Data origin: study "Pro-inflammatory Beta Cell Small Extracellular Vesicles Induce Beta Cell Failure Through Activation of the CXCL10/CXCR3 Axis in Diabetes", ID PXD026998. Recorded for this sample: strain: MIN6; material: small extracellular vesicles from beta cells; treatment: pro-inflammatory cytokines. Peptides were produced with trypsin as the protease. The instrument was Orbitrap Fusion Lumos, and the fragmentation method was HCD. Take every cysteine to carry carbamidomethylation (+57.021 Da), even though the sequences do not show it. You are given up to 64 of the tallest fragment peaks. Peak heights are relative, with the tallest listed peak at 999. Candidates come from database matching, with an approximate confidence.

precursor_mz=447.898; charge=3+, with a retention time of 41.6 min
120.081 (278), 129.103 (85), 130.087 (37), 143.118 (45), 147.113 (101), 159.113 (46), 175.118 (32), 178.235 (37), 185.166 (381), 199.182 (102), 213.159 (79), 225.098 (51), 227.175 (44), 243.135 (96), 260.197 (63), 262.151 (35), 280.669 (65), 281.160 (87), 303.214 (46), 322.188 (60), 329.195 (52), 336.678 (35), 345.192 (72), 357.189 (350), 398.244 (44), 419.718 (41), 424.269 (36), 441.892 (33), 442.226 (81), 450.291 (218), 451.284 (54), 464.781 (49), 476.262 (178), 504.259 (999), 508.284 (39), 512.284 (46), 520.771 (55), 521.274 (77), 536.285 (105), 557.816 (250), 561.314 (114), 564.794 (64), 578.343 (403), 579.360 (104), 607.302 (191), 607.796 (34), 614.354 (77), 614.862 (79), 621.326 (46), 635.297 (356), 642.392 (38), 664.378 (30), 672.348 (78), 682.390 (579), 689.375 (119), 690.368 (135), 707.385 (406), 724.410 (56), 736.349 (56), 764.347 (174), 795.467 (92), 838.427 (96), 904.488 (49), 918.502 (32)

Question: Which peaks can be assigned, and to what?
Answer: imm(F) 120.08, y1-H2O 129.10, y1-NH3 130.09, y1 147.11, y4-NH3^2+ 281.16, y2 303.21, a3 329.20, y5-H2O^2+ 345.19, b3 357.19, y6^2+ 419.72, prec-H2O^3+ 441.89, prec-NH3^3+ 442.23, a4 476.26, b4 504.26, y4-NH3 561.31, y4 578.34, a5 607.30, b5 635.30, y5-H2O 689.38, y5-NH3 690.37, y5 707.39, a6 736.35, b6 764.35, y6 838.43

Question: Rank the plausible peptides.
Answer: REAFMEQFRK, almost certain

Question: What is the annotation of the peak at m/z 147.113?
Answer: m/z 147.113 = y1; the last residue (K), charge 1+.

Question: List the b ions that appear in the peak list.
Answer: b3, b4, b5 and b6.

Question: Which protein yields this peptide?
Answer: Tubulin gamma-1 chain (Tubg1, P83887), residues 401 to 410.

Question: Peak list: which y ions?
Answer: y1, y2, y4, y5 and y6.